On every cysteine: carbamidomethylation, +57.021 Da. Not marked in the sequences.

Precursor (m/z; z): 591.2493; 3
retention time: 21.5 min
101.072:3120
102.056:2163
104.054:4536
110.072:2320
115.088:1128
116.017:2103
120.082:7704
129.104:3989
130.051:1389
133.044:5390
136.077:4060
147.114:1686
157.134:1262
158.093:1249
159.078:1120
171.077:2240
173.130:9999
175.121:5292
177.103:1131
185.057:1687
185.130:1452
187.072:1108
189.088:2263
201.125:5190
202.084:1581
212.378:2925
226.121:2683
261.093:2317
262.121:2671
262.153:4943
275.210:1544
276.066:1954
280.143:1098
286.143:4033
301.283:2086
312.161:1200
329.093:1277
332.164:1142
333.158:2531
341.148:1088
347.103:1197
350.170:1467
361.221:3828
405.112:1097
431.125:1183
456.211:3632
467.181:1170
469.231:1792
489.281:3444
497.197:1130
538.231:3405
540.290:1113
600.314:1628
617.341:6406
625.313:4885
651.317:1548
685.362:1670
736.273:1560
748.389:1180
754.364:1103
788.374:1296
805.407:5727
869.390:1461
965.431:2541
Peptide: TVMECDACGMQQSVR [0.99]
Mass error: +5.8 ppm; From protein: Cartilage oligomeric matrix protein (COMP, P49747); Residues: 65-79; Species: Homo sapiens; Observed mass: 1770.726 Da; Peptide ends: one end was not made by the enzyme; Stretches of unproven order: T1-V2, E4-D6, S13-V14
Peak annotations:
101.072:3120 = imm(Q)
102.056:2163 = imm(E)
104.054:4536 = imm(M)
110.072:2320 = ?
115.088:1128 = ?
116.017:2103 = ?
120.082:7704 = ?
129.104:3989 = ?
130.051:1389 = ?
133.044:5390 = imm(C(cam))
136.077:4060 = ?
147.114:1686 = ?
157.134:1262 = ?
158.093:1249 = y1-NH3
159.078:1120 = ?
171.077:2240 = ?
173.130:9999 = a2
175.121:5292 = y1
177.103:1131 = ?
185.057:1687 = ?
185.130:1452 = ?
187.072:1108 = ?
189.088:2263 = ?
201.125:5190 = b2
202.084:1581 = ?
212.378:2925 = ?
226.121:2683 = ?
261.093:2317 = ?
262.121:2671 = ?
262.153:4943 = ?
275.210:1544 = ?
276.066:1954 = ?
280.143:1098 = ?
286.143:4033 = ?
301.283:2086 = ?
312.161:1200 = ?
329.093:1277 = ?
332.164:1142 = b3
333.158:2531 = ?
341.148:1088 = ?
347.103:1197 = internal CDA
350.170:1467 = ?
361.221:3828 = y3
405.112:1097 = internal ECD
431.125:1183 = ?
456.211:3632 = ?
467.181:1170 = ?
469.231:1792 = ?
489.281:3444 = y4
497.197:1130 = ?
538.231:3405 = ?
540.290:1113 = ?
600.314:1628 = y5-NH3
617.341:6406 = y5
625.313:4885 = ?
651.317:1548 = ?
685.362:1670 = ?
736.273:1560 = b6
748.389:1180 = y6
754.364:1103 = ?
788.374:1296 = y7-NH3
805.407:5727 = y7
869.390:1461 = ?
965.431:2541 = y8

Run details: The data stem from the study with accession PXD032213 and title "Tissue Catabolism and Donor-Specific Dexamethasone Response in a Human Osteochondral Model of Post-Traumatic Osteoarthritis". The sample was sourced from Homo sapiens. Sample conditions: material: explant culture medium; clinical group: normal (Collins grade 0-1); treatment: mechanical injury + TNF-alpha/IL-6/sIL-6R; dose: 60% strain impact; 25 ng/mL TNF-alpha + 50 ng/mL IL-6 + 250 ng/mL sIL-6R; time: pooled medium days 3-21; medium: low-glucose phenol red-free DMEM. Digested with trypsin. Mass spectrometer: Q Exactive HF-X. Fragmentation method: HCD.